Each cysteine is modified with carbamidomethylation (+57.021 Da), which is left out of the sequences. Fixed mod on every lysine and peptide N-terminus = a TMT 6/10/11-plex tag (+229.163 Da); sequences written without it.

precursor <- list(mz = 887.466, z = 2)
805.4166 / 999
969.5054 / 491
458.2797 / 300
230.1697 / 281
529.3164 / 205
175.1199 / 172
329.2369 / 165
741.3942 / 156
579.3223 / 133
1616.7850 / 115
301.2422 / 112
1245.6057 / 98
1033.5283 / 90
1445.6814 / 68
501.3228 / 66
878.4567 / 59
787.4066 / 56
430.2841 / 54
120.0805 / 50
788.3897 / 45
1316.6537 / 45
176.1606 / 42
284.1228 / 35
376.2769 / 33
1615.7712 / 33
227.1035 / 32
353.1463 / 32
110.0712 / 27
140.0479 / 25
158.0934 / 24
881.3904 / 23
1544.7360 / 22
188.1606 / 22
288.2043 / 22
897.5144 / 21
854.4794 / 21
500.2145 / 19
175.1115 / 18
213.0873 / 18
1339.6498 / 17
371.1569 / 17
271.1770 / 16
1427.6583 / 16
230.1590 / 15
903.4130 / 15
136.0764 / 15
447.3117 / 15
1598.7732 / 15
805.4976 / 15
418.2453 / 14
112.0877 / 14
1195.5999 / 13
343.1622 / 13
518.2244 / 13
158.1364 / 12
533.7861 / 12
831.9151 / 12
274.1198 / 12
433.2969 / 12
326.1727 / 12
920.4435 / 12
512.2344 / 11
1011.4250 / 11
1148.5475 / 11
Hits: {"VEAPDLDPEGSFIR": "very strong, 99%"}
Elemental formula: C76[13C]4H125N18[15N]O26 | Monoisotopic mass: 1772.9148 Da | Matched intensity: 86% | Cleavages seen: 11 of 13 | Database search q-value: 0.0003 | Precursor neutral mass: 1772.917 Da | Residues the ladder does not order: P8-E9, G10-S11
Fragment ions: [(175.1199, "y1"), (288.2043, "y2"), (579.3223, "y5"), (805.4166, "y7"), (920.4435, "y8"), (1033.5283, "y9"), (1148.5475, "y10"), (1245.6057, "y11"), (1316.6537, "y12"), (1445.6814, "y13"), (329.2369, "b1"), (458.2797, "b2"), (529.3164, "b3"), (741.3942, "b5"), (854.4794, "b6"), (969.5054, "b7"), (1195.5999, "b9"), (1339.6498, "b11"), (158.0934, "y1-NH3"), (271.1770, "y2-NH3"), (418.2453, "y3-NH3"), (787.4066, "y7-H2O"), (788.3897, "y7-NH3"), (903.4130, "y8-NH3"), (301.2422, "a1"), (430.2841, "a2"), (501.3228, "a3"), (878.4567, "p-H2O++"), (213.0873, "internal-PD"), (227.1035, "internal-PE"), (284.1228, "internal-APD"), (326.1727, "internal-PDL"), (371.1569, "internal-PEGS"), (518.2244, "internal-PEGSF"), (112.0877, "immonium R-NH3"), (120.0805, "immonium F"), (230.1697, "intact tag")]

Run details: The sample was obtained from Nematostella vectensis. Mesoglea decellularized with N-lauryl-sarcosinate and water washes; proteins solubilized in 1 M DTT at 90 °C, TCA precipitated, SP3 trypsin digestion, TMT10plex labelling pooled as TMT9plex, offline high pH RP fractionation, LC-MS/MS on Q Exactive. Sample conditions: material: decellularized mesoglea (extracellular matrix). The enzyme used for digestion was trypsin. Mass spectrometer used: Q Exactive.